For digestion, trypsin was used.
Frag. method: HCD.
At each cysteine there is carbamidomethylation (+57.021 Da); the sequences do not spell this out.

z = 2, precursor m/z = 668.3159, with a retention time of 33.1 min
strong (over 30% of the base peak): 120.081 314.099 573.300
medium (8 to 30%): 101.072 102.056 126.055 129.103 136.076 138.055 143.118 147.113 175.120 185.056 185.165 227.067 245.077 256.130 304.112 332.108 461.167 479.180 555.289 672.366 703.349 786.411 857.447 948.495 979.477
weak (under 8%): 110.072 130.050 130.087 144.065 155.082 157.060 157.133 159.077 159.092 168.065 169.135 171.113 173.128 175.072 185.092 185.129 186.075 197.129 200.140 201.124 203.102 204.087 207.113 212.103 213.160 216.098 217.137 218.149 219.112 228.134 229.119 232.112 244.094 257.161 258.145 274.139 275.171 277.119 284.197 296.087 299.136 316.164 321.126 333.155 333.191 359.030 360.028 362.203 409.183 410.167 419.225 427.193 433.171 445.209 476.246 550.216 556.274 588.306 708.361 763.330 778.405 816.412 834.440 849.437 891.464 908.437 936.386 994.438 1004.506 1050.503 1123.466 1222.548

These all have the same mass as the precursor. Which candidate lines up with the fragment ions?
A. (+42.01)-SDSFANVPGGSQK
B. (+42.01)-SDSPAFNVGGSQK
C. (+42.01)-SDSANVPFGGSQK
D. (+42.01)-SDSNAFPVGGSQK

A
Compare the matched b and y ions: 16 for A, 9 for B, 9 for C and 10 for D.

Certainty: near certain
Identified fragments:
* 101.072 = immonium Q
* 102.056 = a1
* 120.081 = immonium F
* 129.103 = y1-H2O
* 130.050 = b1
* 130.087 = y1-NH3
* 147.113 = y1
* 155.082 = internal PG
* 169.135 = internal VP-CO
* 197.129 = internal VP
* 212.103 = internal PGG
* 216.098 = internal SQ
* 219.112 = internal FA
* 227.067 = b2-H2O
* 245.077 = b2
* 257.161 = y2-H2O
* 258.145 = y2-NH3
* 275.171 = y2
* 299.136 = internal PGGS
* 304.112 = a3
* 314.099 = b3-H2O
* 332.108 = b3
* 333.155 = internal FAN
* 362.203 = y3
* 419.225 = y4
* 427.193 = internal PGGSQ
* 461.167 = b4-H2O
* 476.246 = y5
* 479.180 = b4
* 550.216 = b5
* 555.289 = y6-H2O
* 556.274 = y6-NH3
* 573.300 = y6
* 672.366 = y7
* 763.330 = b7
* 786.411 = y8
* 857.447 = y9
* 1004.506 = y10